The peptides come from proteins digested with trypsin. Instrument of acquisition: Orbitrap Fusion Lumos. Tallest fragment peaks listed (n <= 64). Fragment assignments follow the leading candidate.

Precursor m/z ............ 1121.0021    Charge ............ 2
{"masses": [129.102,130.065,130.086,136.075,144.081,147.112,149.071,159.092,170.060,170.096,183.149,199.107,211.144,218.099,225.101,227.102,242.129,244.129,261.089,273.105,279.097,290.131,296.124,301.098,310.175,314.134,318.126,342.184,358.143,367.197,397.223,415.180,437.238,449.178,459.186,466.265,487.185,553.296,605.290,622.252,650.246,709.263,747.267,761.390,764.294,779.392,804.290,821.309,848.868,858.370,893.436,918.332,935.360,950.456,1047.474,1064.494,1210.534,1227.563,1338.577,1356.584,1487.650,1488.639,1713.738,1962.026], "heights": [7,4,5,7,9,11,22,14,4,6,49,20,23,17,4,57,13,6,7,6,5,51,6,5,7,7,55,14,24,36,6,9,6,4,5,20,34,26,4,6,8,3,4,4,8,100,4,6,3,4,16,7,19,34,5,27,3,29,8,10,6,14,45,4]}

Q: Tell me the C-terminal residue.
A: That is lysine (K).

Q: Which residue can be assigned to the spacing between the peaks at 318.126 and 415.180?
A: Between the peaks lies a gap of 97.054, matching proline (P), for which the residue mass is 97.053.

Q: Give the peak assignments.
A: y1 +K = 147.112; y2 +Y = 310.175; y3 +G = 367.197; y4 +V = 466.265; y5 +S = 553.296; y7 +PE = 779.392; y8 +N = 893.436; y9 +G = 950.456; y10 +N = 1064.494; y11 +Y = 1227.563; y13 +ME = 1487.650; y15 +PE = 1713.738; b2 +WM = 318.126; b3 +P = 415.180; y1-H2O = 129.102; y1-NH3 = 130.086; y10-NH3 = 1047.474; y11-NH3 = 1210.534; y15-NH3^2+ = 848.868; a2 = 290.131; internal-PL-CO = 183.149; internal-PE-CO = 199.107; internal-PL = 211.144; internal-PE = 227.102; internal-SVG = 244.129; internal-EM = 261.089; internal-PES-H2O = 296.124; internal-PES = 314.134; internal-MPL = 342.184; internal-PEM = 358.143; internal-PLPE = 437.238; internal-YNGN = 449.178; internal-PEME = 487.185; internal-PEMEY = 650.246; internal-PEMEYN = 764.294; imm(Y) = 136.075; imm(W) = 159.092

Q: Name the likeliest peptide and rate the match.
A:
1. WMPLPEMEYNGNPESVGYK | 99%

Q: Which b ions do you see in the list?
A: b2 and b3.

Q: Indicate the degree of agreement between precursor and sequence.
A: Theoretical m/z = 1121.0032, thus error = -1.0 ppm.